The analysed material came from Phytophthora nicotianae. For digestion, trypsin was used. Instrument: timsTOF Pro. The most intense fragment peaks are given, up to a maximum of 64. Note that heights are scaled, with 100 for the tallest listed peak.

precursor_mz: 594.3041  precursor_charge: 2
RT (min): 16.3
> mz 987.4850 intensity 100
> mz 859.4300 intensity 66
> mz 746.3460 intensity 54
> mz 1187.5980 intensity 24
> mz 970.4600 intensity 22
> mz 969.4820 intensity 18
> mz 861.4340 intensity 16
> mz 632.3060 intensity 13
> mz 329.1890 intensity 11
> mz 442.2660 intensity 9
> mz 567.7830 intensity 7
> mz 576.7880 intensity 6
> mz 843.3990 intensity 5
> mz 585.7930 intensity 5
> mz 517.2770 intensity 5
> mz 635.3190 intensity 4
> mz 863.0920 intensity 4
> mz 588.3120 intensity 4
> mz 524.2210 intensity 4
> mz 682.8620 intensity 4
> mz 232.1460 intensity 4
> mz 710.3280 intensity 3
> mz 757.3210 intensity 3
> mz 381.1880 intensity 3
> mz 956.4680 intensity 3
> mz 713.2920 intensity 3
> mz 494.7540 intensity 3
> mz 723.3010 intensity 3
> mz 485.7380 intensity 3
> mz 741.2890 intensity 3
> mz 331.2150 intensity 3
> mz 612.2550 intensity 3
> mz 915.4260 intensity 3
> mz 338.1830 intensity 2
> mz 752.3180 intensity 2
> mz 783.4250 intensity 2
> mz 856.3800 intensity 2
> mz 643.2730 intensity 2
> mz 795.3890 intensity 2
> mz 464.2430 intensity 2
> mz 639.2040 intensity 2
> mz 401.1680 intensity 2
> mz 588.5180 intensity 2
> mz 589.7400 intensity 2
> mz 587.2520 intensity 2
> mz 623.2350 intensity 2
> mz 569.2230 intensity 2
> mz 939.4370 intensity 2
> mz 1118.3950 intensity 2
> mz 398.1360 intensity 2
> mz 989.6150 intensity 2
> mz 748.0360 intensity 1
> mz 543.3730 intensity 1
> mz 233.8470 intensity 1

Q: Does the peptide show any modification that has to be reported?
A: No, none to report.

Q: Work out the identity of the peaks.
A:
ion	m/z
y3	331.2150
int DDAV	401.1680
b4	442.2660
y9-NH3 2+	485.7380
y5	517.2770
precursor-NH3 2+	585.7930
y6	632.3060
y7	746.3460
y8	859.4300
b9-NH3	939.4370
b9	956.4680
y9-H2O	969.4820
y9-NH3	970.4600
y9	987.4850

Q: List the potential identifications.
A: SIQINDDAVGR
Est. probability: 99%
Not ruled out: none

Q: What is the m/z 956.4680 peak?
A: Peak m/z 956.4680 -> b9: the first 9 residues (SIQINDDAV), charge 1+.

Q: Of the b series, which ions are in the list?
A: b4 and b9.